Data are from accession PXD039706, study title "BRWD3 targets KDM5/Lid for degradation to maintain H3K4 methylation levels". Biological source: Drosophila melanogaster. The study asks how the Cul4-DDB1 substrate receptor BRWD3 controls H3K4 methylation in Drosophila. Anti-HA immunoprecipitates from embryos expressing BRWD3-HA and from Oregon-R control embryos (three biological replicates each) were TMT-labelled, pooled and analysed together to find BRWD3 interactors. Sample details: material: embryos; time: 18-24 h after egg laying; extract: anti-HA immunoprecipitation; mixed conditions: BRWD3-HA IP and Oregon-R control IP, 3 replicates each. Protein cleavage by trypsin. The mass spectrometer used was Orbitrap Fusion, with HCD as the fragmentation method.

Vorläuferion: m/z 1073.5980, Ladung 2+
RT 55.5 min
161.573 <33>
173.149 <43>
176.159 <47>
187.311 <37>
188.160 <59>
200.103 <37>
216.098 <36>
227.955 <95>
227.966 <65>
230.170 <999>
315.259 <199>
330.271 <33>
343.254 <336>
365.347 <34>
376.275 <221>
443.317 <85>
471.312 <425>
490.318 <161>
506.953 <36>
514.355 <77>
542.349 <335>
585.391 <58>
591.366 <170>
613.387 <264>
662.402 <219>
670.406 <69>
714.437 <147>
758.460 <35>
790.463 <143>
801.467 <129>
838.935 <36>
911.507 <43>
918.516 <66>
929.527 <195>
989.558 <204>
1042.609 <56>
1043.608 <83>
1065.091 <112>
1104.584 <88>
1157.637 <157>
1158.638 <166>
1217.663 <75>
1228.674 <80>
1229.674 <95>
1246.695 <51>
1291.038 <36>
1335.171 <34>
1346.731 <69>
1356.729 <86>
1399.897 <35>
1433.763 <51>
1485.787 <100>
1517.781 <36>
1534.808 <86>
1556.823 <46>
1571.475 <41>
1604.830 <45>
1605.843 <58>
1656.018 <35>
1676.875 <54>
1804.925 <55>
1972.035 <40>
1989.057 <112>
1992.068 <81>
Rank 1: [TMT6plex]-LQAATSQLDAQQATNK[TMT6plex] (almost certain, 99%)
Chemical formula: C85[13C]8H158N24[15N]2O31
Monoisotopic mass: 2145.1795 Da
Mass error: +0.9 ppm
Bonds covered: 15 of 15
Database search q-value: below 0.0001
Neutral mass: 2145.181 Da
Residues the ladder does not order: none
What each peak is:
161.573 <33> n/a
173.149 <43> n/a
176.159 <47> n/a
187.311 <37> n/a
188.160 <59> n/a
200.103 <37> int QA
216.098 <36> int SQ
227.955 <95> n/a
227.966 <65> n/a
230.170 <999> tag ion
315.259 <199> a1
330.271 <33> n/a
343.254 <336> b1
365.347 <34> n/a
376.275 <221> y1
443.317 <85> a2
471.312 <425> b2
490.318 <161> y2
506.953 <36> n/a
514.355 <77> a3
542.349 <335> b3
585.391 <58> a4
591.366 <170> y3
613.387 <264> b4
662.402 <219> y4
670.406 <69> n/a
714.437 <147> b5
758.460 <35> n/a
790.463 <143> y5
801.467 <129> b6
838.935 <36> n/a
911.507 <43> b7-H2O
918.516 <66> y6
929.527 <195> b7
989.558 <204> y7
1042.609 <56> b8
1043.608 <83> n/a
1065.091 <112> precursor-NH3 2+
1104.584 <88> y8
1157.637 <157> b9
1158.638 <166> b9 M+1
1217.663 <75> y9
1228.674 <80> b10
1229.674 <95> b10 M+1
1246.695 <51> n/a
1291.038 <36> n/a
1335.171 <34> n/a
1346.731 <69> n/a
1356.729 <86> b11
1399.897 <35> n/a
1433.763 <51> n/a
1485.787 <100> n/a
1517.781 <36> n/a
1534.808 <86> n/a
1556.823 <46> n/a
1571.475 <41> n/a
1604.830 <45> y13
1605.843 <58> y13 M+1
1656.018 <35> n/a
1676.875 <54> n/a
1804.925 <55> n/a
1972.035 <40> n/a
1989.057 <112> n/a
1992.068 <81> n/a